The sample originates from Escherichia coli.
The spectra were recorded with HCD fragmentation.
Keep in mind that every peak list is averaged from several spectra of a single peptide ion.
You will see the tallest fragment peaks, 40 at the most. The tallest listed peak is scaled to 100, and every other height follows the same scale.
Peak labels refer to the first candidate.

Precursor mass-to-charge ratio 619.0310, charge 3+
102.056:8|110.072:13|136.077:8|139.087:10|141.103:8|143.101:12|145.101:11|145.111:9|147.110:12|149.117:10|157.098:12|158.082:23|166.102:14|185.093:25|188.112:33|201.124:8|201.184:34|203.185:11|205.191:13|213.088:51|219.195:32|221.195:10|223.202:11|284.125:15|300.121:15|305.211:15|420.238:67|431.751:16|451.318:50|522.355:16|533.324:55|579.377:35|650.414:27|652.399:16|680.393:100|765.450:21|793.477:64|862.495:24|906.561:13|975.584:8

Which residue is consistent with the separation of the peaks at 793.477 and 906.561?
It works out to 113.084, which fits leucine or isoleucine (L/I) (residue mass 113.084).

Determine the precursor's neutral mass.
Applying (m/z − 1.00728) × 3 yields 1854.071 Da.

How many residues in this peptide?
The peptide has 12 residues.

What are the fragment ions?
mz,ion
680.393,b3
420.238,b1
793.477,b4
533.324,b2
213.088,int(PD)
451.318,y1
579.377,y3
650.414,y4
185.093,int(SP)
862.495,y6
431.751,y6(2+)
522.355,y2
652.399,a3
305.211,tag ion
284.125,int(PDA)
300.121,int(SPD)
906.561,b5
157.098,int(SP-28)
201.124,int(LS)
975.584,b6-18

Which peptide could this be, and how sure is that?
  (itraq8)-DIFLLSPDAGAK(itraq8) [0.99]

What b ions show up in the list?
b1, b2, b3, b4 and b5.

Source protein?
Methionine--tRNA ligase (metG, P00959), residues 660 to 671.

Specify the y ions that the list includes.
y1, y2, y3, y4 and y6.

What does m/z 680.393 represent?
Ion b3 is the peak at m/z 680.393: the first 3 residues (DIF), charge 1+.